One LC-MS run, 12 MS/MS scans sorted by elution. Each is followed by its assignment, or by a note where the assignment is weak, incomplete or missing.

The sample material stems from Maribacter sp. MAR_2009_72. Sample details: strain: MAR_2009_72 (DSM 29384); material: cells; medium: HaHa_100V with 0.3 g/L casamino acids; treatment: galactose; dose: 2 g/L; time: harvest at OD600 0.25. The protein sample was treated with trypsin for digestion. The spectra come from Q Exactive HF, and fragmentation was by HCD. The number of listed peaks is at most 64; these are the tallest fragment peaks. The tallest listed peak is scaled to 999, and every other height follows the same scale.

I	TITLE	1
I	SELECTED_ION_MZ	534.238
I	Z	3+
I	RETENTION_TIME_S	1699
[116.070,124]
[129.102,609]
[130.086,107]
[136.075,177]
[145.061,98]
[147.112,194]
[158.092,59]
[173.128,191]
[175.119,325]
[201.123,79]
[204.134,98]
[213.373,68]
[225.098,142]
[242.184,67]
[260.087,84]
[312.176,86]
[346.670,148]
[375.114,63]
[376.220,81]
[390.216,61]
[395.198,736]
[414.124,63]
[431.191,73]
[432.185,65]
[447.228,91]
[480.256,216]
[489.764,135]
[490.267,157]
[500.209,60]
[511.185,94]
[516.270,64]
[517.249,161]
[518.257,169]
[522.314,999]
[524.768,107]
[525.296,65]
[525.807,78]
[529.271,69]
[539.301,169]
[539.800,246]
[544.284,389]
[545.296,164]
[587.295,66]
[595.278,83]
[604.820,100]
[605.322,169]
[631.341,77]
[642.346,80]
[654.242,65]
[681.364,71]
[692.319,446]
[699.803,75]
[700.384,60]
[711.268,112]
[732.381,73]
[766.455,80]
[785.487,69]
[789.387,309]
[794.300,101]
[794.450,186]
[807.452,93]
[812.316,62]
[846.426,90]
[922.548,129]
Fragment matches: y1 +R at 175.12; y4 +GFT at 480.26; y5 +D at 595.28; y6^2 +P at 346.67; y7 +P at 789.39; y7^2 at 395.20; b2 +SH at 225.10; b5 +GND at 511.19; b6 +E(me) at 654.24; b7 +G at 711.27; b8 +T at 812.32; y1-NH3 at 158.09; b8-H2O at 794.30
Peptide matches:
#1 SHGNDE(me)GTPPDGFTR | good, 85%

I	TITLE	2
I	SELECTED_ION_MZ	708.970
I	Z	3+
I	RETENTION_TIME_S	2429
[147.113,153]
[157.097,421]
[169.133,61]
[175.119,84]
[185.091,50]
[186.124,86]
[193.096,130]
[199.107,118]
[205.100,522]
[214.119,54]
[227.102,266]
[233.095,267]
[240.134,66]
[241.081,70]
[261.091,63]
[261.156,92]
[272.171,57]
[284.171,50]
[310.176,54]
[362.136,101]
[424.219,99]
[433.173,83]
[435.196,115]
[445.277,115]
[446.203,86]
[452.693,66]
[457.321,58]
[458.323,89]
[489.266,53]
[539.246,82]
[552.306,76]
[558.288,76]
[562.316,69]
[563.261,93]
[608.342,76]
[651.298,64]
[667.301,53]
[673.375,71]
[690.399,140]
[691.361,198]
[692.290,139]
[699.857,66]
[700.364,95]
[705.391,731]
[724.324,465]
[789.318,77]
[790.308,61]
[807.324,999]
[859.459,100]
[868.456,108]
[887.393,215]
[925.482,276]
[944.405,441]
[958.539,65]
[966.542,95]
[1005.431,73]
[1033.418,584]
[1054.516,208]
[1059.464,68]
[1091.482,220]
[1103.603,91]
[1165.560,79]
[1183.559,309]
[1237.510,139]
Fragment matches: y1 +K at 147.11; y2 +Y at 310.18; y3 +N at 424.22; y4 +D at 539.25; y5 +Q at 667.30; y6 +G at 724.32; y7 +Y at 887.39; y8 +G at 944.41; y9 +F at 1091.48; b3 +RYD at 435.20; b4 +Q at 563.26; b5 +E at 692.29; b6 +D at 807.32; b7^2 +P at 452.69; b8 +E at 1033.42; b10 +FG at 1237.51; b6-H2O at 789.32; b6-NH3 at 790.31; a8 at 1005.43
Peptide matches:
#1 RYDQEDPEFGYGQDNYK at M+1 | firm, 99%

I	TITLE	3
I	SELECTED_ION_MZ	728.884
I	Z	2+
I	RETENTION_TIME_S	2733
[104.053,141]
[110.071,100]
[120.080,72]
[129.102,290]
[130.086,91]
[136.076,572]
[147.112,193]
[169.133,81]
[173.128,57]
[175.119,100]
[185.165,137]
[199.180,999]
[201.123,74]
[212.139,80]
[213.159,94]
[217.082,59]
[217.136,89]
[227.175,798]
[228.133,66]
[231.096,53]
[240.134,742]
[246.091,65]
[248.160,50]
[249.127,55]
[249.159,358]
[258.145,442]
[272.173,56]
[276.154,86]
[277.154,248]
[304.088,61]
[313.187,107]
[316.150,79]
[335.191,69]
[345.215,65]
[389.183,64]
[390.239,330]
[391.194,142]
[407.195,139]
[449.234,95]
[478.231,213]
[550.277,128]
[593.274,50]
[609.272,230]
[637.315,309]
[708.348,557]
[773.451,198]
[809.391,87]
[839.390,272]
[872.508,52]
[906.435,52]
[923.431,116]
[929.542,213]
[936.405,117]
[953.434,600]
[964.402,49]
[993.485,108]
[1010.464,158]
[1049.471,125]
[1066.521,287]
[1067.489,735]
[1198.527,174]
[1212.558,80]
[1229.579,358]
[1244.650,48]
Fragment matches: y1 +K at 147.11; y2 +T at 248.16; y3 +S at 335.19; y4 +N at 449.23; y5 +T at 550.28; y6 +S at 637.32; y7 +A at 708.35; y8 +M at 839.39; y9 +N at 953.43; y10 +L at 1066.52; y11 +Y at 1229.58; b2 +II at 227.18; b3 +Y at 390.24; y1-H2O at 129.10; y1-NH3 at 130.09; y9-NH3 at 936.41; y11-NH3 at 1212.56; a2 at 199.18; int LN at 228.13; int NM at 246.09; int IY-CO at 249.16; int IY at 277.15; int YLN at 391.19; immonium M at 104.05; immonium Y at 136.08
Peptide matches:
#1 IIYLNMASTNSTK at M+1 | firm, 99%

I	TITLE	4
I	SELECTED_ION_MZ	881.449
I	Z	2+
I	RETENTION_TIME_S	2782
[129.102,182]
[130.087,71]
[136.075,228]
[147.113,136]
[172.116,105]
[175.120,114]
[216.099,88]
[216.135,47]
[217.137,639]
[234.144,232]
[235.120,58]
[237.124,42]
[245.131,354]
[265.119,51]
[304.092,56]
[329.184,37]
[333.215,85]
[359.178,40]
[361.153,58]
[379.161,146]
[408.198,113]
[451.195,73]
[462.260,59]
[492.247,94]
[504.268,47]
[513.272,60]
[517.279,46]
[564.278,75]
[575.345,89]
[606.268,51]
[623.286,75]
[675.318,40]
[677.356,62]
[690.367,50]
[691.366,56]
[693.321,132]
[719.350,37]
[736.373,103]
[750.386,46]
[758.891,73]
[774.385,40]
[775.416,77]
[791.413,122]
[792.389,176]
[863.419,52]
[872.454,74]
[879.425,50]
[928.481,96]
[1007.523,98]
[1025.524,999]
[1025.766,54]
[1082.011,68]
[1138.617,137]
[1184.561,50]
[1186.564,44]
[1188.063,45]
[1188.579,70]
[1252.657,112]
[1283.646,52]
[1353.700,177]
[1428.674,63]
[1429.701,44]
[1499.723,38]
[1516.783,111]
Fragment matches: y1 +K at 147.11; y2 +S at 234.14; y3 +V at 333.22; y4 +E at 462.26; y5 +I at 575.35; y6 +D at 690.37; y7 +T at 791.41; y8 +H at 928.48; y9 +P at 1025.52; y9^2 at 513.27; y10 +L at 1138.62; y11 +N at 1252.66; y12 +T at 1353.70; y12^2 at 677.36; y13 +Y at 1516.78; y13^2 at 758.89; b2 +MI at 245.13; b3 +Y at 408.20; b5 +TN at 623.29; b6 +L at 736.37; b10 at 1186.56; b12 +IE at 1428.67; y1-H2O at 129.10; y1-NH3 at 130.09; y2-H2O at 216.14; y7-NH3 at 774.39; y9-H2O at 1007.52; y9-H2O^2 at 504.27; y13-NH3 at 1499.72; y13-NH3^2 at 750.39; b5-NH3 at 606.27; b6-NH3 at 719.35; a2 at 217.14; int TN at 216.10; int PH at 235.12; int YT-CO at 237.12; int YT at 265.12; int TNL at 329.18; int YTN-H2O at 361.15; int YTN at 379.16; int PHTD at 451.20; int IYTN at 492.25; int PHTDI at 564.28; int PHTDIE at 693.32; immonium Y at 136.08; y6 iso1 at 691.37
Peptide matches:
#1 MIYTNLPHTDIEVSK at M+1 | firm, 99%

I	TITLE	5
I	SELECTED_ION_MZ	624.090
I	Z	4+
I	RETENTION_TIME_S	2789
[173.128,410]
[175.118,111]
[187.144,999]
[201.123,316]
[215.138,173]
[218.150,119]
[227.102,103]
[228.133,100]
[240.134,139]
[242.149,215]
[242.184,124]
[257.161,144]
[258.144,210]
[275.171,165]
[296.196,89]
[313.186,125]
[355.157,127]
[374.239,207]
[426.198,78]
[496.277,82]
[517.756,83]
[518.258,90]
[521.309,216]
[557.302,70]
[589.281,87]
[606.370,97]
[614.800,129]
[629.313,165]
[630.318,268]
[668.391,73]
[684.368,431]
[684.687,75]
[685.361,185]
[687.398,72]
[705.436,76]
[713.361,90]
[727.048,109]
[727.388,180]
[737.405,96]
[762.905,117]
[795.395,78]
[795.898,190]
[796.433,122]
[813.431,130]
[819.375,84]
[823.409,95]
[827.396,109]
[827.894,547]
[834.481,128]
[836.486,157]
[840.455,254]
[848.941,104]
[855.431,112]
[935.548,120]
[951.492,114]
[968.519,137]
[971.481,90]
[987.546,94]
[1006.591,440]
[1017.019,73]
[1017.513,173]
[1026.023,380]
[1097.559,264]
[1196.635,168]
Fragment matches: y2 +QK at 275.17; y3 +V at 374.24; y4 +F at 521.31; y5 +Y at 684.37; y7 +GV at 840.46; y8 +Q at 968.52; y9 +E at 1097.56; y10 +V at 1196.64; y12^2 +EK at 727.39; y14^2 +TA at 813.43; y15^2 +A at 848.94; y18^2 +PEQ at 1026.02; y19^3 +K at 727.05; b2 +VT at 201.12; b6 at 668.39; b14^2 at 762.91; y2-H2O at 257.16; y2-NH3 at 258.14; y8-NH3 at 951.49; y18-H2O^2 at 1017.02; y18-NH3^2 at 1017.51; b3-H2O at 296.20; a2 at 173.13; int PEQA at 426.20
Peptide matches:
#1 VTIKPEQATAEKVEQGVYFVQK at M+1 | firm, 99%

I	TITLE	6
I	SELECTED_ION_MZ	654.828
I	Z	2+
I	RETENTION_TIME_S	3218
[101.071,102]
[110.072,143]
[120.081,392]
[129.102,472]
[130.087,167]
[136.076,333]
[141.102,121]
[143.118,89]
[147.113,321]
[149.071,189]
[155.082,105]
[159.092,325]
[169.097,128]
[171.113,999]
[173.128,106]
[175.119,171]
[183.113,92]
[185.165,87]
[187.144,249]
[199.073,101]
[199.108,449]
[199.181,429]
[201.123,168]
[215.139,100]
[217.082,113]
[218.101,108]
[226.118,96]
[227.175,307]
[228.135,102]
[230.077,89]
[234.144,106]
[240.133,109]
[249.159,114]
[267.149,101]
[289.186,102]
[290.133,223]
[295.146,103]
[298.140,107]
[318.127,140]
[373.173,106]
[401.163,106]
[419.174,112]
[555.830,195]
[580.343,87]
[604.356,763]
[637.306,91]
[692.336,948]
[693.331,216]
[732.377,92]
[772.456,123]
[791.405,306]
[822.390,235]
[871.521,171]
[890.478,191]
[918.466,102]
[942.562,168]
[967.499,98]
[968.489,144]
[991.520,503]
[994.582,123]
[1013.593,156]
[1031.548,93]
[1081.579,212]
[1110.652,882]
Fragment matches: y1 +K at 147.11; y7 at 822.39; b2 +DT at 217.08; b4 +VG at 373.17; y1-H2O at 129.10; y1-NH3 at 130.09; y8-NH3 at 918.47; b2-H2O at 199.07; b3-H2O at 298.14; immonium Q at 101.07; immonium F at 120.08
Peptide matches:
#1 DTVGLGQEDVFK at M+1 | fair, 70%

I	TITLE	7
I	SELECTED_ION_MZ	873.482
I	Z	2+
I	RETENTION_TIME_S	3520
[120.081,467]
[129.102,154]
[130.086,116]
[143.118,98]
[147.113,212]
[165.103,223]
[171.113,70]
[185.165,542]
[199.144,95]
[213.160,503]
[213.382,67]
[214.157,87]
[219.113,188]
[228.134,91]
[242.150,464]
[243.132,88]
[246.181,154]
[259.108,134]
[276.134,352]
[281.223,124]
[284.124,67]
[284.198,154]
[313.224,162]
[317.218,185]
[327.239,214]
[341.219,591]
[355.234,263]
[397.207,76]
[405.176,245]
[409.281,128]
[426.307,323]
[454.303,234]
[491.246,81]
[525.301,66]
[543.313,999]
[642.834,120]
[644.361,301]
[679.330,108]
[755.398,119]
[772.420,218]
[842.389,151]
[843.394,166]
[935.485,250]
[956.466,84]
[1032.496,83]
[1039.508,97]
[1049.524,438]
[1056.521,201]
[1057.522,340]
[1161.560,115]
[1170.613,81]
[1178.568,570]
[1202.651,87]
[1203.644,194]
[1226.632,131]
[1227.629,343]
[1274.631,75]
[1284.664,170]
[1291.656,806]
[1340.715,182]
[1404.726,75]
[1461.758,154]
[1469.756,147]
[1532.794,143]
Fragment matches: y1 +K at 147.11; y3 +GI at 317.22; y5 +PE at 543.31; y6 +T at 644.36; y7 +Q at 772.42; y8 +Y at 935.49; y9 +N at 1049.52; y10 +E at 1178.57; y11 +L at 1291.66; y12 +I at 1404.73; y13 +G at 1461.76; y14 +A at 1532.79; b2 +VL at 213.16; b3 +A at 284.20; b4 +G at 341.22; b5 +I at 454.30; b11 at 1202.65; y1-H2O at 129.10; y1-NH3 at 130.09; y5-H2O at 525.30; y7-NH3 at 755.40; y9-NH3 at 1032.50; y11-NH3 at 1274.63; a2 at 185.17; a4 at 313.22; a5 at 426.31; int GI-CO at 143.12; int GI at 171.11; int LAG at 242.15; int LE at 243.13; int PEG at 284.12; int LAGI at 355.23; int PEGI at 397.21; b11 iso1 at 1203.64
Peptide matches:
#1 VLAGILENYQTPEGIK at M+1 | firm, 99%

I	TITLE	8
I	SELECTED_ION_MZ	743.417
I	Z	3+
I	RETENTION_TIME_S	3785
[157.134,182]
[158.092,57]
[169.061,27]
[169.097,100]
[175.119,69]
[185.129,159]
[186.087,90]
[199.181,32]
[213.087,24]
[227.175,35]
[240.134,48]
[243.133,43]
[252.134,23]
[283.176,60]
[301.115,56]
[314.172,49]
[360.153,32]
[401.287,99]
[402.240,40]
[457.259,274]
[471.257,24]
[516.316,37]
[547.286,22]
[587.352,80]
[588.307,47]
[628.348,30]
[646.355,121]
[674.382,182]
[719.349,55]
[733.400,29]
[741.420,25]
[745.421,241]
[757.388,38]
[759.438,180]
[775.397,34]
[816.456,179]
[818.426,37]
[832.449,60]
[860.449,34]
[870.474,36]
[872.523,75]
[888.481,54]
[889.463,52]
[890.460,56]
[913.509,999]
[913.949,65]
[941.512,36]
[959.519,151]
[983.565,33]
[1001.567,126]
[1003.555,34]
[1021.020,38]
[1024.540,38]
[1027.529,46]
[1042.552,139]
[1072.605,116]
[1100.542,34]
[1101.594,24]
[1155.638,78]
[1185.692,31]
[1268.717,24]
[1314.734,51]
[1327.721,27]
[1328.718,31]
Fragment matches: y1 +R at 175.12; y3 +LL at 401.29; y4 +D at 516.32; y5 +A at 587.35; y6 +S at 674.38; y7 +A at 745.42; y8 +A at 816.46; y9 +P at 913.51; y9^2 at 457.26; y10 +E at 1042.55; y11 +L at 1155.64; y12 +I at 1268.72; b2 +AI at 185.13; b3 +E at 314.17; b8 at 860.45; b9 +V at 959.52; b10 +I at 1072.61; b11 +L at 1185.69; b12 +E at 1314.73; y1-NH3 at 158.09; y10-H2O at 1024.54; b9-H2O at 941.51; b9-H2O^2 at 471.26; b14-NH3^2 at 733.40; a2 at 157.13; int PA at 169.10; int IL-CO at 199.18; int IL at 227.18; int PAA at 240.13; int IE at 243.13; int PGK at 283.18; int PGKYT at 547.29; int PGKYTV at 646.36
Peptide matches:
#1 AIEPGKYTVILEPAASADLLR at M+1 | firm, 99%

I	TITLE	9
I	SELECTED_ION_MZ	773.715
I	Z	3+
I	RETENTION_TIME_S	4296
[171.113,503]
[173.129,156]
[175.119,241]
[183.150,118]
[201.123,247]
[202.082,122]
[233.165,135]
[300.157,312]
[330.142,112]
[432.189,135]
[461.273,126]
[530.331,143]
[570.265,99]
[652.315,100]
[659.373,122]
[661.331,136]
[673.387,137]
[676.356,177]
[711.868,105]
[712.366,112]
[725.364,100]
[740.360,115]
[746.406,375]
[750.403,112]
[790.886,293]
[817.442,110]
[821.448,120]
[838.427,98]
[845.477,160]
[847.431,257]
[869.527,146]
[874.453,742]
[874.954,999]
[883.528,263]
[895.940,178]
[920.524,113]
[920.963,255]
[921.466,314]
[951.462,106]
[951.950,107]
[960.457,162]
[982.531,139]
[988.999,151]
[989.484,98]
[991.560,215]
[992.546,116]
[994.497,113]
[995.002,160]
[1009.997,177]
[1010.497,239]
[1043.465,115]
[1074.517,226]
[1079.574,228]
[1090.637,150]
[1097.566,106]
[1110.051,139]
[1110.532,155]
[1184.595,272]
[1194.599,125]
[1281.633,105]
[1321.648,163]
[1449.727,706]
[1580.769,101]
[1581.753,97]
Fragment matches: y4 at 461.27; y8 at 982.53; y9 +D at 1097.57; y10 +S at 1184.60; y11 +H at 1321.65; y11^2 at 661.33; y12^2 +T at 711.87; y13^2 +G at 740.36; y14 +T at 1580.77; y14^2 at 790.89; y15^2 +I at 847.43; y16^2 +F at 920.96; y17^2 +F at 994.50; b4 at 330.14; y7-H2O at 817.44; y9-H2O at 1079.57; y11-H2O^2 at 652.32; y15-H2O^2 at 838.43; y12^2 iso1 at 712.37; y16^2 iso1 at 921.47; y17^2 iso1 at 995.00
Peptide matches:
#1 GANSFFITGTHSDFNFLNSLK at M+2 | firm, 99%

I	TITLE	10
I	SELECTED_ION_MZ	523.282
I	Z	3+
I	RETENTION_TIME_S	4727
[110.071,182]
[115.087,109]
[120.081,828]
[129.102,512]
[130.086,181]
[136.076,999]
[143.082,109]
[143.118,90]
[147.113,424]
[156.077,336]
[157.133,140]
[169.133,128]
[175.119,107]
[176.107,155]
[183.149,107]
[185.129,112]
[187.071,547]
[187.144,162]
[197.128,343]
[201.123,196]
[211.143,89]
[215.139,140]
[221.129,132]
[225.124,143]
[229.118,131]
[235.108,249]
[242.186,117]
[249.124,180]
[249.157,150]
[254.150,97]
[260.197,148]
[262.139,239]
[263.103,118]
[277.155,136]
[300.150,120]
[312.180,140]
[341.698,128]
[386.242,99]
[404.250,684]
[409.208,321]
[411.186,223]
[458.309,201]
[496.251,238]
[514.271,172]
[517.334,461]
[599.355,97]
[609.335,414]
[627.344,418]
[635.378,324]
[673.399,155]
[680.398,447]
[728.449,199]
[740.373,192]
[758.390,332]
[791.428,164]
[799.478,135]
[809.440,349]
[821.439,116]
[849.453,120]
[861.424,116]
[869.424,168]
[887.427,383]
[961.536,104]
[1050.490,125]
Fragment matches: y1 +K at 147.11; y2 +L at 260.20; y4 +GS at 404.25; y5 +L at 517.33; y6 +Y at 680.40; y7 +E at 809.44; b5 at 627.34; b6 +M at 758.39; b7 +E at 887.43; b8 +Y at 1050.49; y1-H2O at 129.10; y1-NH3 at 130.09; y2-H2O at 242.19; y4-H2O at 386.24; y7-H2O at 791.43; b2-H2O at 225.12; b4-H2O at 496.25; b4-NH3^2 at 249.12; b5-H2O at 609.34; b6-H2O at 740.37; b7-H2O at 869.42; a2 at 215.14; a5 at 599.36; int SL at 201.12; int DL at 229.12; int YL at 277.16; immonium Y at 136.08
Peptide matches:
#1 ELRDLMEYLGSLK at M+1 | firm, 99%

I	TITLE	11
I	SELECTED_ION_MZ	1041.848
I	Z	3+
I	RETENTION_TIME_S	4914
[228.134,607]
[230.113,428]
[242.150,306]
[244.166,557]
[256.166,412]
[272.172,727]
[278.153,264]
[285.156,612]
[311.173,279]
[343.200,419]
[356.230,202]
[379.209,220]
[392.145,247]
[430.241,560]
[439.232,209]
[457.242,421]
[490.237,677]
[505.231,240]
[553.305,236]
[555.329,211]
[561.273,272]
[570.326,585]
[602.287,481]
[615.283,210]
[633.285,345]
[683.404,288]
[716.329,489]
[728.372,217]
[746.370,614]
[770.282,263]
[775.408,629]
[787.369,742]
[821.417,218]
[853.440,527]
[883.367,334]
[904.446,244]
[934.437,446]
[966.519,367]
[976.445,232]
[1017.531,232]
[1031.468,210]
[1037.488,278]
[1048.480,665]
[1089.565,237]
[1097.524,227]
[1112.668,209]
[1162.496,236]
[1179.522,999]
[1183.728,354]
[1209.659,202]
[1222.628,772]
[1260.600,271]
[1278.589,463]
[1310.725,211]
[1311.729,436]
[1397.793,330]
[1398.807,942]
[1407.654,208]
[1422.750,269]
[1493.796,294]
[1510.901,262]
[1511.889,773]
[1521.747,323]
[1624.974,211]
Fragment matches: y2 +PR at 272.17; y4 +GT at 430.24; y6 +GD at 602.29; y7 +N at 716.33; y8 +A at 787.37; y9 +F at 934.44; y10 +N at 1048.48; b3 +VGV at 256.17; b5 +IW at 555.33; b13 at 1209.66; int GIG at 228.13; int AGI at 242.15; int GIGG at 285.16
Peptide matches:
#1 VGVIWGAGIGGLETFQNEVM(ox)NFANGDGTPR at M+1 | good, 90%

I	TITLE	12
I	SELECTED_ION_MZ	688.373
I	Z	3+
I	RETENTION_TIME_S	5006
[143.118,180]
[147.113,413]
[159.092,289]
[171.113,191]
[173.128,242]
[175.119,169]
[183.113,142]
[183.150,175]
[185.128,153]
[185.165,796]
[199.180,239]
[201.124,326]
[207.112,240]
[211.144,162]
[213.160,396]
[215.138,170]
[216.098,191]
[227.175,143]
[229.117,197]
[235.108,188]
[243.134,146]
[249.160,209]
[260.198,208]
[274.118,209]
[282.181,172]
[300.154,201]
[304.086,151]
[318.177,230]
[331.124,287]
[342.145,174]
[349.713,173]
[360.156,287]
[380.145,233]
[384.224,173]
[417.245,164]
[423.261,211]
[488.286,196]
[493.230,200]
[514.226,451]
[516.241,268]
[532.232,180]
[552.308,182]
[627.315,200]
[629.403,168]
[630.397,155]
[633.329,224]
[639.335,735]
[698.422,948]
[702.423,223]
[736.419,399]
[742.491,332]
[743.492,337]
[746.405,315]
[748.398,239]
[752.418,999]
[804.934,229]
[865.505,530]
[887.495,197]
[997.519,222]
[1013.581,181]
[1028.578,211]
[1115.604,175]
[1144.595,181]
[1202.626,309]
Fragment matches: y1 +K at 147.11; y2 +L at 260.20; y3 +Y at 423.26; y4 +E at 552.31; y5 +S at 639.34; y6 +I at 752.42; y7 +I at 865.51; y8 +Y at 1028.58; y9 +S at 1115.60; y10 +S at 1202.63; b2 +IV at 213.16; b6 at 633.33; b7 +L at 746.41; b3-H2O at 282.18; a2 at 185.17; int GEL at 300.15; int SEY at 380.15; int ISEY at 493.23
Peptide matches:
#1 IVSFGELLSSYIISEYLK at M+2 | good, 90%